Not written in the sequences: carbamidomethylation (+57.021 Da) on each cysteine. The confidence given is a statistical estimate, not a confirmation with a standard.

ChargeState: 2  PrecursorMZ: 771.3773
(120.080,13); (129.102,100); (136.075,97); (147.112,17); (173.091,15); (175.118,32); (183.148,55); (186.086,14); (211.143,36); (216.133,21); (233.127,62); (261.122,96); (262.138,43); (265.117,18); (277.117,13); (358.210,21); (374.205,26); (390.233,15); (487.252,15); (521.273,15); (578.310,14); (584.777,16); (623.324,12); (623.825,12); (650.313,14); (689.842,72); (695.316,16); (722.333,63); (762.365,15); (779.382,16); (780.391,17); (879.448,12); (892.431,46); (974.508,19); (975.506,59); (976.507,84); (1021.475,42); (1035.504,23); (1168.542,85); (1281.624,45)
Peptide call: YPIFEGQETSKKD (firm)
Modified residues: none
Mass error: -0.6 ppm
Bond coverage: 8 of 12
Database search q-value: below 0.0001
Protein: Glycine--tRNA ligase (GARS1, A0A671WH87)
Position in protein: 743-755
Species: Sparus aurata
Order not shown by the fragments: G6-E8, T9-S10, K12-D13
Marked peaks: 262.14 y2 +KD | 390.23 y3 +K | 578.31 y5 +TS | 892.43 y8 +GQE | 1021.48 y9 +E | 1168.54 y10 +F | 584.78 y10++ | 1281.62 y11 +I | 689.84 y12++ +P | 261.12 b2 +YP | 374.21 b3 +I | 521.27 b4 +F | 650.31 b5 +E | 233.13 a2 | 762.37 p-H2O++ | 183.15 int(PI-CO) | 186.09 int(GQ) | 211.14 int(PI) | 216.13 int(SK) | 277.12 int(FE) | 358.21 int(PIF) | 487.25 int(PIFE) | 120.08 F immonium | 136.08 Y immonium

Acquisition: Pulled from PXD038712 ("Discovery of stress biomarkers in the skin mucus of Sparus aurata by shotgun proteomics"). Sample species: Sparus aurata. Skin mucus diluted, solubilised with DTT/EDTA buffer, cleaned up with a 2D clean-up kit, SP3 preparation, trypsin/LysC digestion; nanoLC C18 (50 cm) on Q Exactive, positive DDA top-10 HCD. The peptides result from digestion with trypsin. What were the spectra measured on? Q Exactive.